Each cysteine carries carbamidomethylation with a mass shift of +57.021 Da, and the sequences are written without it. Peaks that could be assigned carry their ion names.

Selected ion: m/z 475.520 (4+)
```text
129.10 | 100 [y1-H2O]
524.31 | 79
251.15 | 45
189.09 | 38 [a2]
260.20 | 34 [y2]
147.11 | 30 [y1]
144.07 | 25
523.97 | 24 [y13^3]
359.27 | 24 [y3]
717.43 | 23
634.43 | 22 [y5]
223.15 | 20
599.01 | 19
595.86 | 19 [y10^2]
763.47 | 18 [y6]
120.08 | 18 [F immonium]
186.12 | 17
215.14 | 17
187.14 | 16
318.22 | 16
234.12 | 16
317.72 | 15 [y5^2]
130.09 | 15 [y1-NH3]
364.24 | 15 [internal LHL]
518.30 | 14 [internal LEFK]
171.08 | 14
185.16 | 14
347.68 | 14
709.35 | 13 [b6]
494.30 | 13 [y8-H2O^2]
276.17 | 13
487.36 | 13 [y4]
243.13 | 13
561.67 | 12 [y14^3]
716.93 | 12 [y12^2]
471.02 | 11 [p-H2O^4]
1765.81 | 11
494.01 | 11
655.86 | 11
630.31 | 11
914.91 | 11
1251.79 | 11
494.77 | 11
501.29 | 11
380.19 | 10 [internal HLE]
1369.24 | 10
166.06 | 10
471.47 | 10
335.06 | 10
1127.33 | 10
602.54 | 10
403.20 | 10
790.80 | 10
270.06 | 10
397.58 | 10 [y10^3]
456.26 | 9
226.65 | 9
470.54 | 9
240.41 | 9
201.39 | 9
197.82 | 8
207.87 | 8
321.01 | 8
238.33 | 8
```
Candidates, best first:
* DTLHLEGKELEFKVIK [99%]
Mods: none
Molecular formula: C87H143N21O26
Theoretical neutral mass: 1898.0513 Da
Explained intensity: 44%
Cleavages seen: 10 of 15
Protein match: Small ribosomal subunit protein bS1 (rpsA, P0AG69)
Location: 143-158
Species: Escherichia coli
Stretches of unproven order: D1-T2, L5-E6, G7-L10

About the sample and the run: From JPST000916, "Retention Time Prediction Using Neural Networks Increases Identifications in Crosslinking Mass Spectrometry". Source species: Escherichia coli. Recorded for this sample: material: Fanconi anaemia monoubiquitin ligase complex; extract: SCX fractionation; fraction: SCX 25 to 28. Peptides were generated by digestion with trypsin. Source instrument: Q Exactive.